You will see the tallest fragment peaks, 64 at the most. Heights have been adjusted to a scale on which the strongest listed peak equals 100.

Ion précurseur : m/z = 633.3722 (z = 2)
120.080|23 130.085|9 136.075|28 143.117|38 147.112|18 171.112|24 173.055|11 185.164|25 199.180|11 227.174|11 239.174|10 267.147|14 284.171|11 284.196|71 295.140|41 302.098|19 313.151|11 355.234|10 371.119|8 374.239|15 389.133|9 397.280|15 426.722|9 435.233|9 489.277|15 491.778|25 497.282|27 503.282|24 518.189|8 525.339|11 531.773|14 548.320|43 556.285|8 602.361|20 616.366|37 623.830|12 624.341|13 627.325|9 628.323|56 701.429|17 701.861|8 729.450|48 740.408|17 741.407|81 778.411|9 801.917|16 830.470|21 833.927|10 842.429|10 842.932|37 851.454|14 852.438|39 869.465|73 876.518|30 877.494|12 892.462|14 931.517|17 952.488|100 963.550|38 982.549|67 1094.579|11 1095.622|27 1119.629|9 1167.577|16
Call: GILLQLMGGVHK
P(correct): 0.99
Modified residues: none
Chemical formula: C57H100N16O14S
Calculated mass: 1264.7326 Da
Explained intensity: 47%
Bond coverage: 8 of 11
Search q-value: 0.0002
Measured neutral mass: 1264.730 Da
Peak assignments: 741.407 y7 | 869.465 y8 | 284.196 b3 | 982.549 y9 | 628.323 y6 | 548.320 y10^2+ | 852.438 y8-NH3 | 143.117 a2 | 497.282 y5 | 1095.622 y10 | 491.778 y9^2+ | 171.112 b2 | 147.112 y1 | 397.280 b4 | 267.147 y2-NH3 | 525.339 b5 | 284.171 y2 | 199.180 IL-CO internal | 227.174 IL internal | 355.234 LLQ internal | 1119.629 b11 | 435.233 y8^2+ | 130.085 y1-NH3 | 426.722 y8-NH3^2+
Further peaks fit a co-eluting peptide: GIYTEVLSNLR, charge 2, m/z 632.85; its peaks: 489.277 y4 | 602.361 y5 | 701.429 y6 | 830.470 y7 | 931.517 y8 | 1094.579 y9

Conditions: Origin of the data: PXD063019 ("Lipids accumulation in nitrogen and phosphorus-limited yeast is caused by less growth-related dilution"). Species listed for the study: Yarrowia lipolytica and Rhodotorula toruloides. Recorded for this sample: strain: IFO0880; material: cells; method: label-free data-dependent acquisition, Orbitrap Fusion Lumos. Digestion was done with trypsin. These are HCD spectra.